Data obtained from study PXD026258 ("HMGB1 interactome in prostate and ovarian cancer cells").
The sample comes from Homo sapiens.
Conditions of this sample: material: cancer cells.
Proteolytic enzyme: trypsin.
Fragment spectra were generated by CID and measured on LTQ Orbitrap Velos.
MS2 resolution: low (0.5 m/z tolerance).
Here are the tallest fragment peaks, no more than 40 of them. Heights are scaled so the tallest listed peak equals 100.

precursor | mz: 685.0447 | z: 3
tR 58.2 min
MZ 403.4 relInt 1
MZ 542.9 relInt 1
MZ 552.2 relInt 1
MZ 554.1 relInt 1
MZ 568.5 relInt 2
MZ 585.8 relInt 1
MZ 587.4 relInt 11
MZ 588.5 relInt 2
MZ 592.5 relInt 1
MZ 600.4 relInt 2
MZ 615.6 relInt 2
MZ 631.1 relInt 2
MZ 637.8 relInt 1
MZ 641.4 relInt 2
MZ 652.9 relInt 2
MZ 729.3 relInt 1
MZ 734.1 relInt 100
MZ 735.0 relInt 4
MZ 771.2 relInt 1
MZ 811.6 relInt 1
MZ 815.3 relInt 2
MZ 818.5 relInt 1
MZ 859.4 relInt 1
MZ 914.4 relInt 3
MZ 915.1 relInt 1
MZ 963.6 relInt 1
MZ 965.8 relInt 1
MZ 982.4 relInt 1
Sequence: TLMGALKLNLGGAPEGPAGTGK - tentative, 60% or something else - tentative, 40%
Precursor neutral mass: 2052.112 Da
Interpreted peaks:
- 734.1: y16^2 or b15^2
- 587.4: y7 or b6